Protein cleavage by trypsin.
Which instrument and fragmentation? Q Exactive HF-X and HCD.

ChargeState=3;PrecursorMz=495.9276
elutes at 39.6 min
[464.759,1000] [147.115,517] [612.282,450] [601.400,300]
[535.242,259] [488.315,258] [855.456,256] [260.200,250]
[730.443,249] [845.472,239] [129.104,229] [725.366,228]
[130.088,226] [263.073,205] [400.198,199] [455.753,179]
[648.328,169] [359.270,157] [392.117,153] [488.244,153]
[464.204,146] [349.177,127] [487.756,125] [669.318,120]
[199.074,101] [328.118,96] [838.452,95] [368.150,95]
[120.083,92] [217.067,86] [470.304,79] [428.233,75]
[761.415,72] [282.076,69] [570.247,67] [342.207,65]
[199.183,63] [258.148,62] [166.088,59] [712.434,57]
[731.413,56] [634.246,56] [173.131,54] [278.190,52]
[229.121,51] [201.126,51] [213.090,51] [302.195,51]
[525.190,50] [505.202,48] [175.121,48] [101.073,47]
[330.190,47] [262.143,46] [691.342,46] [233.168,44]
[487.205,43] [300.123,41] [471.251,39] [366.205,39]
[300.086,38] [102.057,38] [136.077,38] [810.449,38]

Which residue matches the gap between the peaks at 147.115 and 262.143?
Gap 115.028: aspartate (D), residue mass 115.027.

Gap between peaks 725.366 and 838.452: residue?
Peak-to-peak difference 113.086; matches leucine or isoleucine (L/I), residue mass 113.084.

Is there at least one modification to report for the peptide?
Yes. Reportable: deamidation on N11.

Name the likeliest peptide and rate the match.
RAGDPDILIAN(+0.98)SDK
Confidence in the match: 99%

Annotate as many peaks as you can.
147.12 is y1 | 262.14 is y2 | 349.18 is y3 | 464.20 is y4 | 535.24 is y5 | 648.33 is y6 | 761.42 is y7 | 400.20 is b4 | 612.28 is b6 | 725.37 is b7 | 838.45 is b8 | 129.10 is y1-H2O | 130.09 is y1-NH3 | 166.09 is y3-H2O 2+ | 328.12 is int. DPD | 342.21 is int. DIL

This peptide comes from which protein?
UDP-glucose 4-epimerase (galE, A0AB35G1G7, Leuconostoc gelidum), residues 282 to 295 (shared; other genes: 2).

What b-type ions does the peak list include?
b4, b6, b7 and b8.

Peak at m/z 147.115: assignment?
Ion y1 is the peak at m/z 147.115: the last residue (K), charge 1+.